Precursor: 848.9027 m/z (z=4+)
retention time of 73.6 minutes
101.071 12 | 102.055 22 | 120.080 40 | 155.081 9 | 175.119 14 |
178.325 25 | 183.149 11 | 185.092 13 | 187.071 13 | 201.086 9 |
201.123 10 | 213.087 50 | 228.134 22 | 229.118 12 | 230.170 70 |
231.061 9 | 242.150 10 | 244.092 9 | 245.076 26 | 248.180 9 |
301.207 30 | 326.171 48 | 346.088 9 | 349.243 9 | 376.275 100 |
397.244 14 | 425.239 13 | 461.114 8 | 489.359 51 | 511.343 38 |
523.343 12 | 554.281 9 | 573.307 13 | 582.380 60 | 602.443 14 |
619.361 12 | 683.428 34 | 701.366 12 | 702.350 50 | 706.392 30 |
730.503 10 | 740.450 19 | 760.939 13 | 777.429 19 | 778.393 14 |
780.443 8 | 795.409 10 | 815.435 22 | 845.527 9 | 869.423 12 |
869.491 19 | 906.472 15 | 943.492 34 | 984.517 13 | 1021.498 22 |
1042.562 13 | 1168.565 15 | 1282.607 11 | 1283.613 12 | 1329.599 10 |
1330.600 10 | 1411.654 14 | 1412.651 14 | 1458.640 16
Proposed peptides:
1. [TMT6plex]-APLATGEDDDDEVPDLVENFDEASK[TMT6plex]NE [near certain, 99%]
Chemical formula: C138[13C]8H224N32[15N]2O58
Monoisotopic mass: 3391.5833 Da
Mass error: -0.5 ppm
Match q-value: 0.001
Protein match: Transcription factor BTF3 (Btf3, Q64152)
Location: 176-202
Protein's organism: Mus musculus
Specificity: one end was not made by the enzyme
Labelled peaks: 619.361 (y3), 706.392 (y4), 777.429 (y5), 906.472 (y6), 1021.498 (y7), 1168.565 (y8), 1282.607 (y9), 1411.654 (y10), 301.207 (b1), 511.343 (b3), 582.380 (b4), 683.428 (b5), 740.450 (b6), 869.491 (b7), 984.517 (b8), 1329.599 (b11), 1458.640 (b12), 244.092 (y2-H2O), 245.076 (y2-NH3), 326.171 (internal EVP), 346.088 (internal DDD), 425.239 (internal VPDL), 461.114 (internal DDDD), 554.281 (internal PDLVE), 102.055 (E immonium), 120.080 (F immonium), 230.170 (cleaved tag), 1283.613 (y9+i), 1330.600 (b11+i), 1412.651 (y10+i)

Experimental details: Species: Mus musculus. Protease: trypsin. The mass spectrometer used for acquisition was Orbitrap Fusion Lumos.